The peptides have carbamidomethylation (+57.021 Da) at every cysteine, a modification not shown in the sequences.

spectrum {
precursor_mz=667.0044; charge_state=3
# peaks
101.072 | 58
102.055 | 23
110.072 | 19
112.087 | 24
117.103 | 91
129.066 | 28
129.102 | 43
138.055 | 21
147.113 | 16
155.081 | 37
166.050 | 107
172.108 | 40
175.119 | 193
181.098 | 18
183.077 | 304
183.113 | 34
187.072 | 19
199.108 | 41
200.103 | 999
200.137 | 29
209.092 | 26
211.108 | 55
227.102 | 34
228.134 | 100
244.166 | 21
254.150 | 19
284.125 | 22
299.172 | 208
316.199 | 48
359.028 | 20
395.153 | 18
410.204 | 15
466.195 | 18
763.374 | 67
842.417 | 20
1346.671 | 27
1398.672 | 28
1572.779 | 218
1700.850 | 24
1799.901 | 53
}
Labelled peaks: {"175.119": "y1 +R", "763.374": "y6", "1346.671": "y12", "1572.779": "y14 +PE", "1700.850": "y15 +Q", "1799.901": "y16 +V", "200.103": "b2 +AQ", "299.172": "b3 +V", "842.417": "y15-NH3++", "183.077": "b2-NH3", "410.204": "b4-NH3", "172.108": "a2", "129.066": "internal GA", "187.072": "internal EG", "199.108": "internal PE-CO", "200.137": "internal QV-CO", "209.092": "internal PE-H2O", "227.102": "internal PE", "228.134": "internal QV", "284.125": "internal PEG", "101.072": "Q immonium", "102.055": "E immonium", "112.087": "R-NH3 immonium"}
Plausible peptides:
* AQVQPEGAAEVRPYAQER, very likely
Mods: none
Chemical formula: C85H135N27O29
Backbone bonds with an ion: 6 of 17
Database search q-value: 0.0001
Measured neutral mass: 1997.991 Da
Stretches of unproven order: A1-Q2, P5-E6, G7-R12, P13-E17

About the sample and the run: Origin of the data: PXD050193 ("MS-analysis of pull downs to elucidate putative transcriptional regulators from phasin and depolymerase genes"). Sample species: Cupriavidus necator H16. Sample details: strain: Re2058/pCB113 (derived from H16); material: promoter pull-down eluate from crude protein extract; medium: mineral salts medium with canola oil and urea; treatment: promoter DNA pull-down. The proteins had been digested by trypsin. Measured on Q Exactive HF. Where isotope peaks gave a fragment's charge, it was converted to its singly charged m/z.